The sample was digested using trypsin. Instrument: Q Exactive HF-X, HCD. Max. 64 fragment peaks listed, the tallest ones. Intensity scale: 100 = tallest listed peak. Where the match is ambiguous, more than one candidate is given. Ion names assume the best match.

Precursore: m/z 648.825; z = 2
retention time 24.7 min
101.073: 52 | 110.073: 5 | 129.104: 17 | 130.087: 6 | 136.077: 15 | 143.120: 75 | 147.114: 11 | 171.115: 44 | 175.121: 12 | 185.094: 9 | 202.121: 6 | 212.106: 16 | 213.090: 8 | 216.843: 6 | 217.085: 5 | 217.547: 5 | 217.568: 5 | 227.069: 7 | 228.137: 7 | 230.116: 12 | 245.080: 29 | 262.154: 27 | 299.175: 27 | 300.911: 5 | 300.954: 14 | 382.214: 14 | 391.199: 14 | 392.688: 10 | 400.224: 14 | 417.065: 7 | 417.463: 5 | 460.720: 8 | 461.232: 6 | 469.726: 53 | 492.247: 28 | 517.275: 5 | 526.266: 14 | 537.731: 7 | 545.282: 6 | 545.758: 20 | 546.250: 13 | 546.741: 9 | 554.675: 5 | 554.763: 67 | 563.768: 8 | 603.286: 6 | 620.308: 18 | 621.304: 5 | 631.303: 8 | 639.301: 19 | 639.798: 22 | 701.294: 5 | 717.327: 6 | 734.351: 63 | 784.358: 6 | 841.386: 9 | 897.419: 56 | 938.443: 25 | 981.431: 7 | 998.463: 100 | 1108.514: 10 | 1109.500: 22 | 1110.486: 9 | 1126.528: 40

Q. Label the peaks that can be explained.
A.
- y8, 998.463
- a2, 143.120
- y9-H2O++, 554.763
- y6, 734.351
- y7, 897.419
- imm. Q, 101.073
- b2, 171.115
- y9, 1126.528
- y4, 492.247
- y2, 262.154
- b3, 299.175
- y9-NH3, 1109.500
- y5, 620.308
- QT-H2O internal, 212.106
- imm. Y, 136.077
- b4-H2O, 382.214
- y3, 391.199
- b4, 400.224
- QT internal, 230.116
- y1, 175.121
- y9-H2O, 1108.514
- y9++, 563.768
- y8-NH3, 981.431
- VQ internal, 228.137
- b5-H2O, 545.282
- QT-CO internal, 202.121
- y5-NH3, 603.286
- y6-NH3, 717.327
- ES internal, 217.085

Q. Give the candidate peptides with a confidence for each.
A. AVQTYNQTESR 99%

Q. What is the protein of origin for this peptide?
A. LTA synthase family protein (KII88_01735, A0AB35FXG1, Leuconostoc gelidum), residues 223 to 233 (not unique: other genes encoding it, 1).

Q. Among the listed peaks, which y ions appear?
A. y1, y2, y3, y4, y5, y6, y7, y8 and y9.

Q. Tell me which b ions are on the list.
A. b2, b3 and b4.